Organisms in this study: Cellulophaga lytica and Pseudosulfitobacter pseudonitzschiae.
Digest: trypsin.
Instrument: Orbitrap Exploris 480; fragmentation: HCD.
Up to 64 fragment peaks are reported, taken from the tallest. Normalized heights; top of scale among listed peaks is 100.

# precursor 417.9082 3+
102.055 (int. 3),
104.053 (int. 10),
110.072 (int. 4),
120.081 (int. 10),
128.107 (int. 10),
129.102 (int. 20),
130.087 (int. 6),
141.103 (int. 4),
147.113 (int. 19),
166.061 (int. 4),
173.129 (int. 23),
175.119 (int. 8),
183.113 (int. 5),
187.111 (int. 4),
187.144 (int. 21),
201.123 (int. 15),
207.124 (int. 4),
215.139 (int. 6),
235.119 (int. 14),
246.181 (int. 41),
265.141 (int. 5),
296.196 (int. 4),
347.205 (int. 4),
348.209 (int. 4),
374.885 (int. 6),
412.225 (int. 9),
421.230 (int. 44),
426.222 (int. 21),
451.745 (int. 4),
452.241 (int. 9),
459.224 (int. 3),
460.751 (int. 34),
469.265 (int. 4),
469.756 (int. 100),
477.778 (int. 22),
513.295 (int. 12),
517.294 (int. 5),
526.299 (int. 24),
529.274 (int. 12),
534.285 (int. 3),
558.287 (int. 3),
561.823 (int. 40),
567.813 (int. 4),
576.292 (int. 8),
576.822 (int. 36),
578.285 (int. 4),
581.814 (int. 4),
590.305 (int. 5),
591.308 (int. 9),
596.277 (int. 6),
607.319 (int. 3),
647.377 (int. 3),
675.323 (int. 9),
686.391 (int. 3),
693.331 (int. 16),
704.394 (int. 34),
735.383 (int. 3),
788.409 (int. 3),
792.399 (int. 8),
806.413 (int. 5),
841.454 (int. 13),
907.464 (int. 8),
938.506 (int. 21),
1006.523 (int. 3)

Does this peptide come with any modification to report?
No, none to report.

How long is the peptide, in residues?
Residues: 12.

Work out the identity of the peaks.
147.113 -> y1+ +K; 246.181 -> y2+ +V; 647.377 -> y6+; 704.394 -> y7+ +G; 841.454 -> y8+ +H; 421.230 -> y8++; 938.506 -> y9+ +P; 469.756 -> y9++; 526.299 -> y10++ +L; 576.822 -> y11++ +T; 201.123 -> b2+ +VT; 1006.523 -> b10+; 129.102 -> y1-H2O+; 130.087 -> y1-NH3+; 460.751 -> y9-H2O++; 517.294 -> y10-H2O++; 567.813 -> y11-H2O++; 183.113 -> b2-H2O+; 296.196 -> b3-H2O+; 173.129 -> a2+; 187.144 -> internal-TL-CO; 207.124 -> internal-PH-CO; 215.139 -> internal-TL; 235.119 -> internal-PH; 110.072 -> immonium H

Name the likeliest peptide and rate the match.
VTLPHGTGKDVK, 99%

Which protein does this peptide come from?
Large ribosomal subunit protein uL1 (rplA, F0RA33, Cellulophaga lytica), residues 63 to 74.

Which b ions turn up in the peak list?
b2 and b10.